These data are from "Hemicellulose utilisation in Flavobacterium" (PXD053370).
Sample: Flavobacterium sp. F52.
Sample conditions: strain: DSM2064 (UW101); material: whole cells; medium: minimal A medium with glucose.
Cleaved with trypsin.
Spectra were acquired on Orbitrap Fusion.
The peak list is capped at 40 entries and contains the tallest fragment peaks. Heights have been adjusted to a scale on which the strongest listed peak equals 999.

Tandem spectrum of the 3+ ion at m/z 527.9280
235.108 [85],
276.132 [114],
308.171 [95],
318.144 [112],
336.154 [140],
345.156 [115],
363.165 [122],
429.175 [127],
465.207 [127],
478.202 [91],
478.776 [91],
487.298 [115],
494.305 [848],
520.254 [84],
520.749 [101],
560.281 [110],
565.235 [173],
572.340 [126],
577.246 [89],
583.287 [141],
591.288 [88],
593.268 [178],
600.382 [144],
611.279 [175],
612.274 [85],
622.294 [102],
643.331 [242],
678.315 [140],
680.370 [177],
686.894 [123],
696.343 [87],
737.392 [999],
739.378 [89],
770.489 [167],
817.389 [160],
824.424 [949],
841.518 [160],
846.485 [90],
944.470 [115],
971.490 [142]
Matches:
1. FQSFTFSGGEPHIK - very high, 99%
Modified residues: none
Formula: C74H104N18O21
Share of listed intensity explained: 58%
Explained peaks:
235.108 [85] [int SF],
276.132 [114] [b(2)],
308.171 [95] [none],
318.144 [112] [int SFT-H2O],
336.154 [140] [int SFT],
345.156 [115] [b(3)-H2O],
363.165 [122] [b(3)],
429.175 [127] [none],
465.207 [127] [none],
478.202 [91] [none],
478.776 [91] [none],
487.298 [115] [none],
494.305 [848] [y(4)],
520.254 [84] [none],
520.749 [101] [none],
560.281 [110] [none],
565.235 [173] [none],
572.340 [126] [none],
577.246 [89] [none],
583.287 [141] [a(5)],
591.288 [88] [none],
593.268 [178] [b(5)-H2O],
600.382 [144] [none],
611.279 [175] [b(5)],
612.274 [85] [none],
622.294 [102] [none],
643.331 [242] [none],
678.315 [140] [none],
680.370 [177] [y(6)],
686.894 [123] [none],
696.343 [87] [none],
737.392 [999] [y(7)],
739.378 [89] [none],
770.489 [167] [none],
817.389 [160] [none],
824.424 [949] [y(8)],
841.518 [160] [none],
846.485 [90] [none],
944.470 [115] [none],
971.490 [142] [y(9)]